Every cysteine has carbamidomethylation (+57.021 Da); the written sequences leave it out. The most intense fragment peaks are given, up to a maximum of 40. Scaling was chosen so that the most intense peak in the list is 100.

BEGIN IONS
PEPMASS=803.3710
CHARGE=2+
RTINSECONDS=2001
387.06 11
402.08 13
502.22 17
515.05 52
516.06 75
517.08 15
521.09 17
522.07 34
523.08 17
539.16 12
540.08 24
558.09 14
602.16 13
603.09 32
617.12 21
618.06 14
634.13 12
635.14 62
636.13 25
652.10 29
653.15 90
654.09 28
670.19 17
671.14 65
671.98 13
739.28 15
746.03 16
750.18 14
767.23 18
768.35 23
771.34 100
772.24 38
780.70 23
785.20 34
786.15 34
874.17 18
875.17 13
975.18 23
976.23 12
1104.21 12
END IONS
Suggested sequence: [-17.0265]-QKM[+15.9949]DETGAELVEEK
Chance of being right: 90%
Elemental formula: C66H108N16O28S
Monoisotopic mass: 1604.7240 Da
Precursor error: +2.2 ppm
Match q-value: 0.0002
Order not shown by the fragments: Q1-M3, G7-A8, L10-K14
Identified fragments: b3 387.06; b4 502.22; a5 603.09; y5 617.12; y6 746.03; y8 874.17; y9 975.18; y9 iso1 976.23; y10 1104.21

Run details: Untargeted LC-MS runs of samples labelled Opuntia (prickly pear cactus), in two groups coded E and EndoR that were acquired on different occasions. Digested with trypsin. Acquired with CID fragmentation. MS2 resolution: low (0.5 m/z tolerance).